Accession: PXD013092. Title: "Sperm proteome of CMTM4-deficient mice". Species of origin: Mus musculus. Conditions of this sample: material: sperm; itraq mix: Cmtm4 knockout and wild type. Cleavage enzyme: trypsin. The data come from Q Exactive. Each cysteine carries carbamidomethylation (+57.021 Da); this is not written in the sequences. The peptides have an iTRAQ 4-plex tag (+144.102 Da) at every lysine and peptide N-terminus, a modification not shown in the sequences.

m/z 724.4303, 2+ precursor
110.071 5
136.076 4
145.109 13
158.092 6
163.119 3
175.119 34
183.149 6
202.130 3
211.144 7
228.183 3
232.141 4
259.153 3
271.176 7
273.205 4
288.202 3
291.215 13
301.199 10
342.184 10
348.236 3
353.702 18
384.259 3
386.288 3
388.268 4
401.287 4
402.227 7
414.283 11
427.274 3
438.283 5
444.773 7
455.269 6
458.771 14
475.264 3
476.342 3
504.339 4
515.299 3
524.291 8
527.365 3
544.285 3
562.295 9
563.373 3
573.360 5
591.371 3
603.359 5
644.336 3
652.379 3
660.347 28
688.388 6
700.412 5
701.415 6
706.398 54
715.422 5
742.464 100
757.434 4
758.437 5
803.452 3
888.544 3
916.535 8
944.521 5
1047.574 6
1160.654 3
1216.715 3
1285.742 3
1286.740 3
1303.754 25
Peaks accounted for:
| m/z | ion |
|---|---|
| 175.119 | y1 |
| 288.202 | y2 |
| 401.287 | y3 |
| 742.464 | y6 |
| 944.521 | y8 |
| 1216.715 | y9 |
| 232.141 | b1 |
| 504.339 | b2 |
| 591.371 | b3 |
| 706.398 | b4 |
| 803.452 | b5 |
| 402.227 | b5(2+) |
| 916.535 | b6 |
| 458.771 | b6(2+) |
| 1047.574 | b7 |
| 524.291 | b7(2+) |
| 1160.654 | b8 |
| 158.092 | y1-17 |
| 271.176 | y2-17 |
| 384.259 | y3-17 |
| 515.299 | y4-17 |
| 573.360 | b3-18 |
| 688.388 | b4-18 |
| 476.342 | a2 |
| 563.373 | a3 |
| 888.544 | a6 |
| 715.422 | prec-18(2+) |
| 183.149 | internal PI-28 |
| 211.144 | internal PI |
| 342.184 | internal PIM |
| 455.269 | internal PIML |
| 475.264 | internal KSD |
| 145.109 | whole tag |
Best hit: SKSDPIMLLR (prob. 0.99)
Calculated monoisotopic mass: 1446.8472 Da
Precursor mass error: -0.8 ppm
Explained intensity: 63%
Cleavages seen: 9 of 9
Protein match: Pyruvate dehydrogenase E1 component subunit alpha, testis-specific form, mitochondrial (Pdha2, P35487)
Species: Mus musculus